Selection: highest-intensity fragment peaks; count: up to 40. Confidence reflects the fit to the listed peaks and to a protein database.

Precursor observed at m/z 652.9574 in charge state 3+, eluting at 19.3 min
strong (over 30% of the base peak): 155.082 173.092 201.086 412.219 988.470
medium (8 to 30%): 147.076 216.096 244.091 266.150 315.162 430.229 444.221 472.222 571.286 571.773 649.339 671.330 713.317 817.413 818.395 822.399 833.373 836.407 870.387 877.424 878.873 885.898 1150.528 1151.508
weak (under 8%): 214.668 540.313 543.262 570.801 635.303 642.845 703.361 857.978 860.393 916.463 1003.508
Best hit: AENEEDEHSVNYKPPAQ (high, 99%)
Mods: none; Molecular formula: C82H121N23O33; Precursor error: +0.3 ppm; Share of listed intensity explained: 51%; Backbone bonds with an ion: 12 of 16; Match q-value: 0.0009; Protein: Rho GDP-dissociation inhibitor 1 (ARHGDIA, P52565); Species: Homo sapiens; Neutral mass: 1955.850 Da; Residues whose order the peaks leave open: A1-E2, N3-D6
Fragment annotation: y1 147.076, a2 173.092, b2 201.086, internal EN-CO 216.096, internal EN 244.091, internal PPA 266.150, y3 315.162, y4 412.219, y5 540.313, y10++ 570.801, y11++ 635.303, y6 703.361, y7 817.413, b15++ 870.387, y15++ 878.873, y8 916.463, y9 1003.508

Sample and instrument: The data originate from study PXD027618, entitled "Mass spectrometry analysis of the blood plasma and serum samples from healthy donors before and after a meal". The specimen is from Homo sapiens. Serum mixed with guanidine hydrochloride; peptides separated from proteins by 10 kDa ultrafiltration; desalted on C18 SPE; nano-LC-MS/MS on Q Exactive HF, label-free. The sample: material: blood serum; clinical group: healthy; extract: endogenous peptides (below 10 kDa ultrafiltrate, C18 desalted). The peptides were analyzed without enzymatic digestion. Data were collected on Q Exactive HF.